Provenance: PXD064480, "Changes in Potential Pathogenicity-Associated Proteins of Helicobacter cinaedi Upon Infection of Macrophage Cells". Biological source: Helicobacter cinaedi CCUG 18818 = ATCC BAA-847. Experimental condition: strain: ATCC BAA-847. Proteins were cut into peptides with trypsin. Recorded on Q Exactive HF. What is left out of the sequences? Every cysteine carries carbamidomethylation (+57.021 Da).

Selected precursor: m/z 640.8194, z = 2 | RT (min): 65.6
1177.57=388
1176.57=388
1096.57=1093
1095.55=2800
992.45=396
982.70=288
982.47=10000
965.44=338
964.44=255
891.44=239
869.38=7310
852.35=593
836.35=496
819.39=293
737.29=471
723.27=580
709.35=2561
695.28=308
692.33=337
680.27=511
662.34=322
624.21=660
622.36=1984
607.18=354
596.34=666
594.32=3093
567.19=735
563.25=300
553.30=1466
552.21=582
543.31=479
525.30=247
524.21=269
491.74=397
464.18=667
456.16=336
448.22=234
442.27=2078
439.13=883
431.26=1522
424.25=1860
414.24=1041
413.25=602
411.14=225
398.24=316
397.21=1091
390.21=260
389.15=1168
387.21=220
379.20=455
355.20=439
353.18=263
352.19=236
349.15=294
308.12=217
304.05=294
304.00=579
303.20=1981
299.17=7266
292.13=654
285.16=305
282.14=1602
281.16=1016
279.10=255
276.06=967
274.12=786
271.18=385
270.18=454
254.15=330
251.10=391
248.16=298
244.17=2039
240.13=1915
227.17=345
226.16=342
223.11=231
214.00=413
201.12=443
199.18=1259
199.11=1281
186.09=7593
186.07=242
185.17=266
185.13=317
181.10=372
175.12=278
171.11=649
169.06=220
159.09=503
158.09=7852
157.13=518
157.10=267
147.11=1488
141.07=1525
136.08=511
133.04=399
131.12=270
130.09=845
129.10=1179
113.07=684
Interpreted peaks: 147.11 [y1], 303.20 [y3], 431.26 [y4], 594.32 [y5], 709.35 [y6], 869.38 [y7], 982.47 [y8], 491.74 [y8++], 1095.55 [y9], 186.09 [b2], 299.17 [b3], 129.10 [y1-H2O], 130.09 [y1-NH3], 413.25 [y4-H2O], 414.24 [y4-NH3], 692.33 [y6-NH3], 852.35 [y7-NH3], 965.44 [y8-NH3], 169.06 [b2-NH3], 281.16 [b3-H2O], 282.14 [b3-NH3], 158.09 [a2], 271.18 [a3], 157.10 [internal GV], 157.13 [internal AI-CO], 185.13 [internal AI], 199.18 [internal IL-CO], 227.17 [internal IL], 251.10 [internal DY-CO], 274.12 [internal LC], 276.06 [internal CD], 279.10 [internal DY], 285.16 [internal QGV], 292.13 [internal YQ], 349.15 [internal YQG], 387.21 [internal ILC], 389.15 [internal LCD], 439.13 [internal CDY], 448.22 [internal YQGV], 464.18 [internal DYQG], 552.21 [internal LCDY], 567.19 [internal CDYQ], 133.04 [immonium C(cam)], 136.08 [immonium Y]
What it could be:
#1 NAILCDYQGVK 0.99
Error: +0.9 ppm
Share of listed intensity explained: 69%
Bonds covered: 8 of 10
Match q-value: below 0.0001
Protein match: Amidohydrolase family protein (pyrC_1, A0AAI8QGR0)
Residues: 5-15
Precursor neutral mass: 1279.624 Da